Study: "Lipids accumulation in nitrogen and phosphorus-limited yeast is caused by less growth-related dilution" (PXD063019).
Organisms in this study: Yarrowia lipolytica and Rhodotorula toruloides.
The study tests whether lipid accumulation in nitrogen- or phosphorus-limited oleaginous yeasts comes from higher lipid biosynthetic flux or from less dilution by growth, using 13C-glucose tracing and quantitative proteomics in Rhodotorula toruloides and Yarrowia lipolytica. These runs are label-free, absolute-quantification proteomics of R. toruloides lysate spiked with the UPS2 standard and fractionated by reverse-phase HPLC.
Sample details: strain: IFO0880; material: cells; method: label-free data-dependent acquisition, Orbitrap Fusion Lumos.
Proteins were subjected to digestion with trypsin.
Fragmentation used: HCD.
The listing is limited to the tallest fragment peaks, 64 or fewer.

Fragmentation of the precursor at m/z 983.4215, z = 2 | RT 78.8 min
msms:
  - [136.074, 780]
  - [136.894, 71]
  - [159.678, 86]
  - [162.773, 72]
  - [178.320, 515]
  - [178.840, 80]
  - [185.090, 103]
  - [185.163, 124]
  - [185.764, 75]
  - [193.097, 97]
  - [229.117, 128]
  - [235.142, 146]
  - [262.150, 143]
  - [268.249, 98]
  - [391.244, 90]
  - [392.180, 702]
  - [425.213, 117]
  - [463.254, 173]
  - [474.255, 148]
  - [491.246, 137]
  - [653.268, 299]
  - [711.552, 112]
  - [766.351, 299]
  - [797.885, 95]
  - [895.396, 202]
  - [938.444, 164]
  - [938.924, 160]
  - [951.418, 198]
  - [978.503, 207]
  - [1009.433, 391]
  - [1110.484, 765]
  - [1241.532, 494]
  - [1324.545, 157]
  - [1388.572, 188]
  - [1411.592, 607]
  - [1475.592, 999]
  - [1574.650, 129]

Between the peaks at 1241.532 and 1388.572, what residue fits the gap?
Here the gap is 147.040, a match for methionine (M) with oxidation with its residue mass of 147.035.

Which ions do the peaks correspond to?
y2 +SR	262.150
y3 +Y	425.213
y4 +C[Nethylmaleimide]	653.268
y5 +L	766.351
y6 +E	895.396
y7 +N	1009.433
y8 +T	1110.484
y9 +M	1241.532
y10 +M[Oxidation]	1388.572
y11 +S	1475.592
y12 +V	1574.650
b2 +LD	229.117
b3 +Y	392.180
b4 +V	491.246
y11-CH4SO	1411.592
a4	463.254
precursor-CH4SO²⁺	951.418
imm. Y	136.074

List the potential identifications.
LDYVSM[Oxidation]MTNELC[Nethylmaleimide]YSR (prob. 95%)

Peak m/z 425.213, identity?
m/z 425.213 is assigned as y3, that is, the last 3 residues (YSR), charge 1+.

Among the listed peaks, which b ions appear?
b2, b3 and b4.

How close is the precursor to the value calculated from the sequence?
m/z calculated: 983.4232. Resulting error: -1.7 ppm.

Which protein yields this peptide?
RHTO0S03e03004g1_1 (RHTO0S_03e03004g, A0A061ARV0, Rhodotorula toruloides), residues 153 to 167 (other genes whose proteins hold it: 2).